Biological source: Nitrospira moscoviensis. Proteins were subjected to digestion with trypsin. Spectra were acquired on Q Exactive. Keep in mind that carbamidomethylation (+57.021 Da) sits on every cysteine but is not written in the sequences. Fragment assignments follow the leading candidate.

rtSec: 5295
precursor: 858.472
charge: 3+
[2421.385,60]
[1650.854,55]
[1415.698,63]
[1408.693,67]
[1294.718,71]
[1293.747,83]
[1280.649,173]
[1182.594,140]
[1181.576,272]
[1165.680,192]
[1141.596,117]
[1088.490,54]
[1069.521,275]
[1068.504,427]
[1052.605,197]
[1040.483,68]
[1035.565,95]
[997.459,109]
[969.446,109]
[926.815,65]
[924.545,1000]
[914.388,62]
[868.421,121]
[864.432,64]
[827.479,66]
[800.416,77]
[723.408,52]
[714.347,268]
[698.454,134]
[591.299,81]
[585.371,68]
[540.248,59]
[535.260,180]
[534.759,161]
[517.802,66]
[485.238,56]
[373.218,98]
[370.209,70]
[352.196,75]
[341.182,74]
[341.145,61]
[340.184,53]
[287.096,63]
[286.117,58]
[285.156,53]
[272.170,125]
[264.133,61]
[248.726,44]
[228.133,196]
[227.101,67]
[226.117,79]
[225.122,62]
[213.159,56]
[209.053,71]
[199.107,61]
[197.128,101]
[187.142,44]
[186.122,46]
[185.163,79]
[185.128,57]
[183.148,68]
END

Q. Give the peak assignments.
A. 272.170 [y2]; 373.218 [y3]; 585.371 [y5]; 698.454 [y6]; 924.545 [y8]; 1052.605 [y9]; 1165.680 [y10]; 1293.747 [y11]; 868.421 [b8]; 997.459 [b9]; 1068.504 [b10]; 534.759 [b10(2+)]; 1181.576 [b11]; 591.299 [b11(2+)]; 1280.649 [b12]; 1035.565 [y9-NH3]; 517.802 [y9-H2O(2+)]; 540.248 [b5-H2O]; 185.128 [internal-AI]; 185.163 [internal-IV-CO]; 199.107 [internal-TP]; 213.159 [internal-IV]; 226.117 [internal-QP]; 227.101 [internal-PE]; 228.133 [internal-VQ]; 340.184 [internal-PEL]; 370.209 [internal-QLQ]; 535.260 [b10(2+)+i]

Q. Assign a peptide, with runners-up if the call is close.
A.
* VAYSHPNVEAIVQLQPELVLTPR | 0.99

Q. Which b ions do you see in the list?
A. b8, b9, b10, b11 and b12.

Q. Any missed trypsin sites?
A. No, none.

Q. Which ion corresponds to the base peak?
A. m/z 924.545 is identified as y8, representing the last 8 residues (PELVLTPR), charge 1+.

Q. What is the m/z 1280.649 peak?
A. The m/z 1280.649 peak is b12, meaning the first 12 residues (VAYSHPNVEAIV), charge 1+.